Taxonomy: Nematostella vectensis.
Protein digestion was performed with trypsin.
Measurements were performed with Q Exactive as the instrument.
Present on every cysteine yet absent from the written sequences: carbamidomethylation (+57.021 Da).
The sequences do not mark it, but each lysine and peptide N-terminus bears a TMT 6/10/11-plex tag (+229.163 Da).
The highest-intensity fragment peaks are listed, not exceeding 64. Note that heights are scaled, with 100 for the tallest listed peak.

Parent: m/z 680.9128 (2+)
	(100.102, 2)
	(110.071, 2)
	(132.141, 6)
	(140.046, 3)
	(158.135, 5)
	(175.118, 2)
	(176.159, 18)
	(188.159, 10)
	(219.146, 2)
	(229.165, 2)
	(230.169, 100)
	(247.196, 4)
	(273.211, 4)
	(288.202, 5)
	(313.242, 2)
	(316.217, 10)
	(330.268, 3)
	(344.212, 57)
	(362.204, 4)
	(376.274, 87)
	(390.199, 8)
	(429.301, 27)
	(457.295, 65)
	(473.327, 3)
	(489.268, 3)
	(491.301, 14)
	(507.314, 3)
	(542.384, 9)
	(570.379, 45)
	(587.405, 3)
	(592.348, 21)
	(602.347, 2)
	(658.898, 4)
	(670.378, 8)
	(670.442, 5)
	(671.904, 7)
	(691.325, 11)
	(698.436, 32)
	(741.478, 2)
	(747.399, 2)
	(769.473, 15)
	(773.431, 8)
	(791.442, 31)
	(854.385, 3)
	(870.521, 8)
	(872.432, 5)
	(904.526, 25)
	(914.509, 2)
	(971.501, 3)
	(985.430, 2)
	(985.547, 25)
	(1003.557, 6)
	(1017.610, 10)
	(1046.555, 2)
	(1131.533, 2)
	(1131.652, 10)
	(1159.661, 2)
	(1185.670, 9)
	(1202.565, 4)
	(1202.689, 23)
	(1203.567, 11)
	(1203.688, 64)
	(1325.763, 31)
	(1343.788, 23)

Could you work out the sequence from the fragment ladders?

The precursor, m/z 680.9128 with charge state 2+, has neutral mass 1359.811 Da.

y ladder (C-terminus first), start = water + proton (19.018):
y1 376.274: +357.256 = K(+229.16)
y2 491.301: +115.027 = D
y3 592.348: +101.047 = T
y5 791.442: +199.094 = possibly A + Q
y6 904.526: +113.084 = L/I
y7 1017.610: +113.084 = L/I
Delta mass, final y ion to intact peptide (MH+): 343.21 = N with the terminal +229.16

b ladder (N-terminus first), start = proton (1.007):
b1 344.212: +343.205 = N with the terminal +229.16
b2 457.295: +113.083 = L/I
b3 570.379: +113.084 = L/I
b4 698.436: +128.057 = Q
b5 769.473: +71.037 = A
b6 870.521: +101.048 = T
b7 985.547: +115.026 = D
Remainder from the last b ion to MH+ minus water: 357.26 = K(+229.16)

The peptide assignment is NLIQATDK, for which the calculated mass is 1359.813 Da. The steps do not tell L from I, so the letters chosen there are not shown by the ladders.

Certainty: near certain
Explained peaks:
230.169,tag ion
316.217,a1
344.212,b1
376.274,y1
429.301,a2
457.295,b2
491.301,y2
542.384,a3
570.379,b3
592.348,y3
670.442,a4
671.904,parent-H2O(2+)
698.436,b4
741.478,a5
769.473,b5
773.431,y5-H2O
791.442,y5
870.521,b6
904.526,y6
985.547,b7
1017.610,y7